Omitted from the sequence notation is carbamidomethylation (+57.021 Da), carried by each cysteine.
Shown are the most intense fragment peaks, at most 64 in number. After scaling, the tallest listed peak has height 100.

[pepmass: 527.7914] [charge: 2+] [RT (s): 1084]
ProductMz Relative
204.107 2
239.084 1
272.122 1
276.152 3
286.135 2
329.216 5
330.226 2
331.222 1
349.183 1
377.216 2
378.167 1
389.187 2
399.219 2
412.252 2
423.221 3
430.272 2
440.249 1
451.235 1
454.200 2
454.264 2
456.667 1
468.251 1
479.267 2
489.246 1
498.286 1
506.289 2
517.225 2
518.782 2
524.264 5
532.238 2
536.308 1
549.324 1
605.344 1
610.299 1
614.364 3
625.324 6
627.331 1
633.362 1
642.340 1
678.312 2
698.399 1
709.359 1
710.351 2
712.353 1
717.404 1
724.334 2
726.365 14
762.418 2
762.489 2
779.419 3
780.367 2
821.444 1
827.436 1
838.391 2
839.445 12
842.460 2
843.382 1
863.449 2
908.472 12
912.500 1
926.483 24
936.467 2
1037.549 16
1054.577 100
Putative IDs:
* KSLTTTFEK (prob. 99%)
Modified residues: none
Error: -2.3 ppm
Cleavages seen: 8 of 8
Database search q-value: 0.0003
Observed mass: 1053.568 Da
Peaks accounted for:
276.15 → y2
329.22 → b3
412.25 → b4-H2O
423.22 → y3
430.27 → b4
518.78 → precursor-H2O(2+)
524.26 → y4
625.32 → y5
726.37 → y6
762.42 → b7-NH3
779.42 → b7
821.44 → y7-H2O
839.45 → y7
908.47 → b8
926.48 → y8
1054.58 → precursor

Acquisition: organism=Flavobacterium johnsoniae. The study asks what the TamA-like lipoprotein TamL does in the Bacteroidota Flavobacterium johnsoniae, using an IPTG-controlled TamL depletion strain. Cells were grown with IPTG (TamL expressed) or without it (TamL depleted), and outer membrane fractions and outer membrane vesicles were compared by label-free proteomics, with lipidomics and pull-downs as further analyses. Sample details: medium: CYE medium. Digestion protease: trypsin. MS/MS acquired on timsTOF Pro.